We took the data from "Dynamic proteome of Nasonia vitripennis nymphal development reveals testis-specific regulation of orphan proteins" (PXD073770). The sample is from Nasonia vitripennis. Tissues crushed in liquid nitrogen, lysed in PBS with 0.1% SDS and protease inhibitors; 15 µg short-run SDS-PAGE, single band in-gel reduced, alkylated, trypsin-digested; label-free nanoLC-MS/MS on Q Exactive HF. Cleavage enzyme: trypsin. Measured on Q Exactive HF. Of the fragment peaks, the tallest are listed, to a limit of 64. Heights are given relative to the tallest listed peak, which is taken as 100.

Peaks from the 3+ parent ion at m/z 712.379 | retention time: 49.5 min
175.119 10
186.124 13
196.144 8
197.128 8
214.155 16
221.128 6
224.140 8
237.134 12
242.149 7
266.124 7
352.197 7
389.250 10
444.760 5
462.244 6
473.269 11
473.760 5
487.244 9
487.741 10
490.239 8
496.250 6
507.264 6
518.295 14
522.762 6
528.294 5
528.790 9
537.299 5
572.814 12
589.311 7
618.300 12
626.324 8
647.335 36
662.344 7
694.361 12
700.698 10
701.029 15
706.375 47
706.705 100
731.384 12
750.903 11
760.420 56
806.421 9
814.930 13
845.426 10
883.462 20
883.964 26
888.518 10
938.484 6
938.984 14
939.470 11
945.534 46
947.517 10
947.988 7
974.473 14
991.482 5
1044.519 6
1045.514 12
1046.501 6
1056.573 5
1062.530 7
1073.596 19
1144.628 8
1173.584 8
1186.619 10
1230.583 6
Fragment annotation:
175.119 → y1+
389.250 → y3+
518.295 → y4+
647.335 → y5+
760.420 → y6+
888.518 → y7+
444.760 → y7++
945.534 → y8+
473.269 → y8++
1073.596 → y9+
537.299 → y9++
1144.628 → y10+
572.814 → y10++
694.361 → y12++
750.903 → y13++
814.930 → y14++
883.462 → y15++
589.311 → y15+++
242.149 → b2+
507.264 → b4+
496.250 → b8++
1062.530 → b9+
186.124 → y3-H2O++
1056.573 → y9-NH3+
528.294 → y9-H2O++
528.790 → y9-NH3++
806.421 → y14-NH3++
938.484 → y16-H2O++
938.984 → y16-NH3++
224.140 → b2-H2O+
352.197 → b3-H2O+
490.239 → b4-NH3+
618.300 → b5-NH3+
731.384 → b6-NH3+
845.426 → b7-NH3+
974.473 → b8-NH3+
487.244 → b8-H2O++
487.741 → b8-NH3++
1044.519 → b9-H2O+
522.762 → b9-H2O++
1230.583 → b11-NH3+
214.155 → a2+
706.375 → prec-H2O+++
706.705 → prec-NH3+++
266.124 → internal QH
883.964 → y15++ 13C
Candidates: {"QLQHQLNEAQGKIEELTR": "almost certain, 99%"}
Chemical formula: C90H151N29O31; Calculated monoisotopic mass: 2134.1131 Da; Bonds covered: 14 of 17; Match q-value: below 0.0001